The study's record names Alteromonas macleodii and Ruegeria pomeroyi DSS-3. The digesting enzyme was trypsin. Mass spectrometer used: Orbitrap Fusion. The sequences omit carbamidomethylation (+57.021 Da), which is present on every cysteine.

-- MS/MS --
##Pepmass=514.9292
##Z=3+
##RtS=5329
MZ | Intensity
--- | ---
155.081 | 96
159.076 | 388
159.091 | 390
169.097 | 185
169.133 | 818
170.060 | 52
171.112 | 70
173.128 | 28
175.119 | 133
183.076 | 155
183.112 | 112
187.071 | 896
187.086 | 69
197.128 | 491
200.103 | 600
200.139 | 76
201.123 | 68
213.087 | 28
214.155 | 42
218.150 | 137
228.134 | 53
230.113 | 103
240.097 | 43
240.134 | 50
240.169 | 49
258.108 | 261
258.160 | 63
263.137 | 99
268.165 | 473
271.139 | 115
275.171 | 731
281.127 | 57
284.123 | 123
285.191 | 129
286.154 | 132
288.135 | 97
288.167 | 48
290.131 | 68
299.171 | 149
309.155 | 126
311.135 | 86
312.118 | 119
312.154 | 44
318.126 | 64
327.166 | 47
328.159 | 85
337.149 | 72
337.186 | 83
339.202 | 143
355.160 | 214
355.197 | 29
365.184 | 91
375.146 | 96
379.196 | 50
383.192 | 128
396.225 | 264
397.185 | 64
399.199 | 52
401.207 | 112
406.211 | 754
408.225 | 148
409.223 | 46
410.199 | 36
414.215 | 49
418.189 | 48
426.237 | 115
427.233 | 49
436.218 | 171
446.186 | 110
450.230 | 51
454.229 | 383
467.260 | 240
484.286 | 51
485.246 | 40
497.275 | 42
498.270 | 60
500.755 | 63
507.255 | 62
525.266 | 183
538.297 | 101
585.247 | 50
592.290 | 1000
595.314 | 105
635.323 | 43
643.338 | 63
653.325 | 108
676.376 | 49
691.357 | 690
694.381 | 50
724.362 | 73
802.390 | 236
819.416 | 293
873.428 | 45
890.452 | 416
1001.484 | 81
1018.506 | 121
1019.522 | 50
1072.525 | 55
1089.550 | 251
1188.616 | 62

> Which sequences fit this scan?
ADAPVAQAQVWMGAK (confidence 99%)

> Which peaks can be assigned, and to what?
218.150 y2 +AK | 275.171 y3 +G | 406.211 y4 +M | 592.290 y5 +W | 691.357 y6 +V | 819.416 y7 +Q | 890.452 y8 +A | 1018.506 y9 +Q | 1089.550 y10 +A | 1188.616 y11 +V | 643.338 y12^2 +P | 187.071 b2 +AD | 258.108 b3 +A | 355.160 b4 +P | 454.229 b5 +V | 525.266 b6 +A | 653.325 b7 +Q | 724.362 b8 +A | 200.139 y2-H2O | 201.123 y2-NH3 | 288.135 y5-NH3^2 | 802.390 y7-NH3 | 873.428 y8-NH3 | 1001.484 y9-NH3 | 1072.525 y10-NH3 | 240.097 b3-H2O | 337.149 b4-H2O | 436.218 b5-H2O | 507.255 b6-H2O | 159.076 a2 | 230.113 a3 | 327.166 a4 | 169.097 int(AP) | 169.133 int(PV-CO) | 171.112 int(VA) | 197.128 int(PV) | 200.103 int(AQ) | 228.134 int(QV) | 258.160 int(VW-CO) | 268.165 int(APV) | 271.139 int(AQA) | 284.123 int(DAP) | 286.154 int(VW) | 290.131 int(WM-CO) | 299.171 int(VAQ) | 318.126 int(WM) | 328.159 int(QAQ) | 339.202 int(APVA) | 375.146 int(WMG) | 383.192 int(DAPV) | 396.225 int(PVAQ) | 399.199 int(AQAQ) | 414.215 int(QVW) | 446.186 int(WMGA) | 467.260 int(PVAQA) | 595.314 int(PVAQAQ) | 159.091 imm W

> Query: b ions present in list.
b2, b3, b4, b5, b6, b7 and b8.

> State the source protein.
serine-type D-Ala-D-Ala carboxypeptidase (SPO2739, Q5LPW0, Ruegeria pomeroyi), residues 280 to 294.

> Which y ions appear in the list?
y2, y3, y4, y5, y6, y7, y8, y9, y10, y11 and y12.